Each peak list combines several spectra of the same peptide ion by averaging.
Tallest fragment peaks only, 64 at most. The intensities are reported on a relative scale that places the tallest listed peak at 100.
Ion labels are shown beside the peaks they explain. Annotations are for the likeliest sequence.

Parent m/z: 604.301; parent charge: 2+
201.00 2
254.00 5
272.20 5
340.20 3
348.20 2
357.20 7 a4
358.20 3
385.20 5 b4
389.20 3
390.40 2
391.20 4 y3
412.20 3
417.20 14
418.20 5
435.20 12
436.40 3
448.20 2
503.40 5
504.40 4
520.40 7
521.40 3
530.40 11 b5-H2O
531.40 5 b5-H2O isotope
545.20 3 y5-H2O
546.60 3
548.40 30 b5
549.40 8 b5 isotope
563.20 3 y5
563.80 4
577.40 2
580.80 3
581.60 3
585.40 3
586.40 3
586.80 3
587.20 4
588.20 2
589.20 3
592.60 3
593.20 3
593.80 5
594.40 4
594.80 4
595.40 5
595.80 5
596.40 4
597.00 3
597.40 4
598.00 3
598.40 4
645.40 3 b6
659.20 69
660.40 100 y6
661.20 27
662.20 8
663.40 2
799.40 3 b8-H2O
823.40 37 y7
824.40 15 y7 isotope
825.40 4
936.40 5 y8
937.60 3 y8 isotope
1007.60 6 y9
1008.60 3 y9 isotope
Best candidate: ISALYPGDTDR - high, 99%
Modifications: none | Calculated mass: 1206.5881 Da | Matched intensity: 48% | Bond coverage: 6 of 10 | Residues the ladder does not order: I1-S2, G7-D8, T9-R11

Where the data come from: The biological material was derived from Danio rerio. The spectra were recorded with CID fragmentation. Fragment masses are of low resolution, good to about 0.5 m/z.